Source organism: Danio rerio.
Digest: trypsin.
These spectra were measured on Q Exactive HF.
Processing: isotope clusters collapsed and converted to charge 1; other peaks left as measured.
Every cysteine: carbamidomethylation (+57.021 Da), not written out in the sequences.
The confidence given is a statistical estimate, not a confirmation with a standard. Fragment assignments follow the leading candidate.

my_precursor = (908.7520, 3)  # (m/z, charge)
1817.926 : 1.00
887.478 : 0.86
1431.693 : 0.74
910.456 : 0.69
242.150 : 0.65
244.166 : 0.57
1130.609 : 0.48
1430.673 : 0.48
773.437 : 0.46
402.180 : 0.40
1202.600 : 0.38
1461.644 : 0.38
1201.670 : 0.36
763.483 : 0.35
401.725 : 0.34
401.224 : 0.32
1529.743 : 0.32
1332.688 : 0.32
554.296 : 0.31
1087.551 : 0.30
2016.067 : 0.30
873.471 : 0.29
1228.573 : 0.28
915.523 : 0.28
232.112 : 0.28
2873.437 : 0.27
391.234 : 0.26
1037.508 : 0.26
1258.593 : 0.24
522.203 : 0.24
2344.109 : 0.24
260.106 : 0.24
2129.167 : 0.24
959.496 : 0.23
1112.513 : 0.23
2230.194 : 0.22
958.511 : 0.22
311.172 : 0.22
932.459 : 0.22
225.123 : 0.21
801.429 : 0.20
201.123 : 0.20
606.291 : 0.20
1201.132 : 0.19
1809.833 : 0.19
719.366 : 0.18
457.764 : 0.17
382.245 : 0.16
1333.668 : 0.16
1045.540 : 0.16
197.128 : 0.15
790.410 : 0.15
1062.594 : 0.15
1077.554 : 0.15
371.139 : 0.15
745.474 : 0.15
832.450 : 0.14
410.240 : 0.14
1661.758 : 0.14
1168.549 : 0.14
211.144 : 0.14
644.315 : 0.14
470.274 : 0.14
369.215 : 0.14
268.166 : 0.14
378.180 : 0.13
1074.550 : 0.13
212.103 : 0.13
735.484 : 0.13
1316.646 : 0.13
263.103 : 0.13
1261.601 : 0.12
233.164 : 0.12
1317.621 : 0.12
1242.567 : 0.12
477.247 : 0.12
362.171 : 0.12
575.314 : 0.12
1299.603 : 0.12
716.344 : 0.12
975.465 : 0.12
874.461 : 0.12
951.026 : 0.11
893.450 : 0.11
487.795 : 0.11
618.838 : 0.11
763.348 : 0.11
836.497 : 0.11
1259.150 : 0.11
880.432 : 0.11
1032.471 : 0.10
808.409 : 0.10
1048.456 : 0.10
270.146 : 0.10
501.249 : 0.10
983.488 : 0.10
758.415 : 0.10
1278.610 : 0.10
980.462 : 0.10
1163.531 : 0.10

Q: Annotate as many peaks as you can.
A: 244.166 y2+, 391.234 y3+, 554.296 y4+, 790.410 y6+, 887.478 y7+, 958.511 y8+, 1087.551 y9+, 1202.600 y10+, 1316.646 y11+, 1430.673 y12+, 1529.743 y13+, 1112.513 y19++, 242.150 b2+, 402.180 b3+, 501.249 b4+, 763.348 b6+, 1299.603 y11-NH3+, 225.123 b2-NH3+, 362.171 int(VFD), 522.203 int(CVFD)

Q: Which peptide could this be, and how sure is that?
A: IQCVFDVSDMVNNDEAPHVYFPK
Match confidence: high